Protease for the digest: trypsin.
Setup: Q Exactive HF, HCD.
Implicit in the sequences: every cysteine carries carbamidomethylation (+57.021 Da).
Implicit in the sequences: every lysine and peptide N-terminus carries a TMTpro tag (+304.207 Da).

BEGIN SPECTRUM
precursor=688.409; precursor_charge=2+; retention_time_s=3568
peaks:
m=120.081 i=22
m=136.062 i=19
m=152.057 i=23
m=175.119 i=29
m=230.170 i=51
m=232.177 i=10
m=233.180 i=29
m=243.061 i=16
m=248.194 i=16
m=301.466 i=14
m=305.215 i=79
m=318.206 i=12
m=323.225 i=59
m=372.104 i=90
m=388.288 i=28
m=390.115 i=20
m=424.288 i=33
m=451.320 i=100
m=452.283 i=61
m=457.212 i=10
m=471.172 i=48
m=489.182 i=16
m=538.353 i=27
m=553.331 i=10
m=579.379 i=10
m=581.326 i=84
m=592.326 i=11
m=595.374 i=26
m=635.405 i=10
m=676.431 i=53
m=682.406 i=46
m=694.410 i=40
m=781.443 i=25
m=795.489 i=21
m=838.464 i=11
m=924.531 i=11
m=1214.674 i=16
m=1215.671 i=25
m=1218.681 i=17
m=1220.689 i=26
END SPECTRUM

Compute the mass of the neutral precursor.
1374.803 Da; that is (m/z − 1.00728) times 2.

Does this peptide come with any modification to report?
No, there is none to report.

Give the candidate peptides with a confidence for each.
FELSSGK
Posterior probability: 0.85
Alternatives: FELSGSK, probability 0.15

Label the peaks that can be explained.
ion	m/z
y1 +K	451.320
y3 +SG	595.374
y4 +S	682.406
y5 +L	795.489
y6 +E	924.531
b1 +F	452.283
b2 +E	581.326
b3 +L	694.410
b4 +S	781.443
a1	424.288
a2	553.331
F immonium	120.081
whole tag	305.215

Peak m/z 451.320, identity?
m/z 451.320: y1, the last residue (K), charge 1+.

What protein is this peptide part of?
Crooked neck-like protein 1 (Crnkl1, P63154), residues 557 to 563.